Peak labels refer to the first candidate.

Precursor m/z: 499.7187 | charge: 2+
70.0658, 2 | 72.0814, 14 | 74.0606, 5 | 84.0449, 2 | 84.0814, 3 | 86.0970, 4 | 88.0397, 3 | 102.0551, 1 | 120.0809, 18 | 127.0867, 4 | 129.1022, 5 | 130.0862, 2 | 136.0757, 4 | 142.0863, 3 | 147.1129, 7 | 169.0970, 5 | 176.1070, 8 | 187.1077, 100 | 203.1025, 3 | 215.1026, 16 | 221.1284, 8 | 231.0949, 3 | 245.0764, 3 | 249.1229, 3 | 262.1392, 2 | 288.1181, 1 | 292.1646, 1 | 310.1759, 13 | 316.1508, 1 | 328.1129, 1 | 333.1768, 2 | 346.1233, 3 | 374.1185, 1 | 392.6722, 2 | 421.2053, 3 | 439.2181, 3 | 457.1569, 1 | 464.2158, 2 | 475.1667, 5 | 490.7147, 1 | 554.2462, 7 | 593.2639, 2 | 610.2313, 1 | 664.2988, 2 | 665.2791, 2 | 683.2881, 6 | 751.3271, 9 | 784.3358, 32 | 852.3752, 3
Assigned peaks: a2 at 187.11 | y6 at 784.34 | b2 at 215.10 | immonium V at 72.08 | y2 at 310.18 | y4 at 554.25 | y1 at 147.11 | y5 at 683.29 | y1-H2O at 129.10 | int(TEDE) at 475.17 | immonium T at 74.06 | immonium Y at 136.08 | y3 at 439.22 | a1 at 88.04 | int(TED) at 346.12 | y3-H2O at 421.21 | immonium K-NH3 at 84.08 | int(ED) at 245.08 | y1-NH3 at 130.09 | y5-H2O at 665.28 | y6++ at 392.67 | immonium E-H2O at 84.04 | b3 at 316.15 | int(EDE) at 374.12 | y2-H2O at 292.16 | precursor-H2O++ at 490.71 | immonium E at 102.06 | int(TED-H2O) at 328.11
First choice: DVTEDEYK (confident)
Chemical formula: C42H63N9O19; Protein match: Heat shock protein 90 (GL50803_0098054, A0A644F9H9); Species: Giardia intestinalis; Order not shown by the fragments: D1-V2

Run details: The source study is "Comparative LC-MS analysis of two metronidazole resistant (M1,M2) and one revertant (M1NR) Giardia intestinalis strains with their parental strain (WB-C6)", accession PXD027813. Sampled organism(s): Giardia lamblia ATCC 50803. enzyme=trypsin. Spectra were acquired by HCD fragmentation; the instrument was Q Exactive Plus.